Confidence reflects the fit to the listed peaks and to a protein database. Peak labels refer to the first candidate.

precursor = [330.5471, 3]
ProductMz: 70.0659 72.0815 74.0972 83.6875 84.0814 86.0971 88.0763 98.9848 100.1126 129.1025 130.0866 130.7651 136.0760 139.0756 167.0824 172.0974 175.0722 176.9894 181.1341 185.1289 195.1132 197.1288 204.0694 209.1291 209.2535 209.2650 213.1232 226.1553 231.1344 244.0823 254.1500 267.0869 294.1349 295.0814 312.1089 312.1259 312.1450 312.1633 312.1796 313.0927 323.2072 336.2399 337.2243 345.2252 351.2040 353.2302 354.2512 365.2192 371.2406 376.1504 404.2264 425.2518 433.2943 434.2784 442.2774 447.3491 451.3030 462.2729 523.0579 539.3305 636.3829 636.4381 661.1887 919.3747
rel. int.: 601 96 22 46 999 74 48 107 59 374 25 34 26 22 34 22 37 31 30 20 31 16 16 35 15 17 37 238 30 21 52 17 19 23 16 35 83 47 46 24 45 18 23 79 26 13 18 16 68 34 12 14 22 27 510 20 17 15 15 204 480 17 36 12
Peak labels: 345.2252 y3 +VRA, 442.2774 y4 +P, 539.3305 y5 +P, 636.3829 y6 +P, 226.1553 b2 +KP, 354.2512 b3 +K, 451.3030 b4 +P, 323.2072 b6++ +PP, 425.2518 y4-NH3, 209.1291 b2-NH3, 336.2399 b3-H2O, 337.2243 b3-NH3, 433.2943 b4-H2O, 434.2784 b4-NH3, 195.1132 PP internal, 197.1288 PV internal, 353.2302 PVR internal, 70.0659 imm P, 72.0815 imm V, 84.0814 imm K-NH3
Proposed sequence: KPKPPPVRA (secure)
Mods: none
Calculated mass: 988.6182 Da
Precursor error: +1.3 ppm
Bond coverage: 5 of 8
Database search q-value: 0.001
From protein: Calpain-7 (CAPN7, Q9Y6W3)
Organism: Homo sapiens
Residues whose order the peaks leave open: K1-P2, V7-A9

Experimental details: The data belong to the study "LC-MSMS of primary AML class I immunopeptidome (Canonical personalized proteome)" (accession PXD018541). Material from Homo sapiens was analysed. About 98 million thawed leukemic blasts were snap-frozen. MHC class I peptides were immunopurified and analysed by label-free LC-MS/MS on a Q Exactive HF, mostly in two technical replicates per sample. Conditions of this sample: material: leukemic blasts; clinical group: acute myeloid leukemia; extract: MHC class I peptides. The peptides were not produced by a protease digestion step. Spectra were acquired on Q Exactive HF.